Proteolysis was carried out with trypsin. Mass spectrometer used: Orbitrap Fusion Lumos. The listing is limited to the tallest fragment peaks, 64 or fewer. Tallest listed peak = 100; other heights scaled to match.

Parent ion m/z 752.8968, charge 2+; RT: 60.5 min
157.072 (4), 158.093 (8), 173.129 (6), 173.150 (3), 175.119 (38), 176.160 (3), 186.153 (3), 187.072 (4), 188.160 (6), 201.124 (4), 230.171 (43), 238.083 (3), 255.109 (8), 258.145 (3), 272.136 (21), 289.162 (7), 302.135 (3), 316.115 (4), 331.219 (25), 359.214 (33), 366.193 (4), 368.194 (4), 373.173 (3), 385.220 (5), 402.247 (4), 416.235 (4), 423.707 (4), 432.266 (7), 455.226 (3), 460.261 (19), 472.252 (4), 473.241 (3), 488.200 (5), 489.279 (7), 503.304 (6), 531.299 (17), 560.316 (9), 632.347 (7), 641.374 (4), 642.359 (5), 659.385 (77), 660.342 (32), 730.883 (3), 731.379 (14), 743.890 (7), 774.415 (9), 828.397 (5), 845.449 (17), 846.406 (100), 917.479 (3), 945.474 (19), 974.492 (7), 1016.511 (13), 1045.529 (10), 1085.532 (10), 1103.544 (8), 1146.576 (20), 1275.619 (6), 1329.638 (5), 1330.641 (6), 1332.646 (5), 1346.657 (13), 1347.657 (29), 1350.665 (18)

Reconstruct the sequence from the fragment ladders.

Given a precursor m/z of 752.8968 and a charge of 2+, the neutral mass equals 1503.779 Da.

y ladder as read from the C-terminus, with water plus a proton (19.018) as the base:
y1 175.119: +156.101 = R
y2 289.162: +114.043 = N
y3 402.247: +113.085 = L/I
y4 489.279: +87.032 = S
y5 560.316: +71.037 = A
y6 659.385: +99.069 = V
y7 774.415: +115.030 = D
y8 845.449: +71.034 = A
y9 974.492: +129.043 = E
y10 1045.529: +71.037 = A
y11 1146.576: +101.047 = T
Subtracting the last y ion from MH+: 358.21 = E with the terminal +229.16

The b-ion series, read from the N-terminus, with a start of 1.007 (one proton):
b1 359.214: +358.207 = E with the terminal +229.16
b2 460.261: +101.047 = T
b3 531.299: +71.038 = A
b4 660.342: +129.043 = E
b5 731.379: +71.037 = A
b6 846.406: +115.027 = D
b7 945.474: +99.068 = V
b8 1016.511: +71.037 = A
b9 1103.544: +87.033 = S
How far from the last b ion to MH+ minus water? 383.23 = an unread stretch

The spectrum is assigned to [TMT6plex]-ETAEADVASLNR, calculated mass 1503.773 Da. The steps do not tell L from I, so the letters chosen there are not shown by the ladders.

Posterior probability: 0.99
Annotation: 158.093 is y1-17; 173.129 is internal-SL-28; 175.119 is y1; 187.072 is internal-AD; 201.124 is internal-SL; 230.171 is tag ion; 258.145 is internal-VAS; 272.136 is y2-17; 289.162 is y2; 302.135 is internal-TAE; 316.115 is internal-EAD; 331.219 is a1; 359.214 is b1; 373.173 is internal-TAEA; 385.220 is y3-17; 402.247 is y3; 432.266 is a2; 460.261 is b2; 472.252 is y4-17; 489.279 is y4; 503.304 is a3; 531.299 is b3; 560.316 is y5; 632.347 is a4; 641.374 is y6-18; 642.359 is y6-17; 659.385 is y6; 660.342 is b4; 731.379 is b5; 743.890 is p-18^2; 774.415 is y7; 828.397 is b6-18; 845.449 is y8; 846.406 is b6; 917.479 is a7; 945.474 is b7; 974.492 is y9; 1016.511 is b8; 1045.529 is y10; 1085.532 is b9-18; 1103.544 is b9; 1146.576 is y11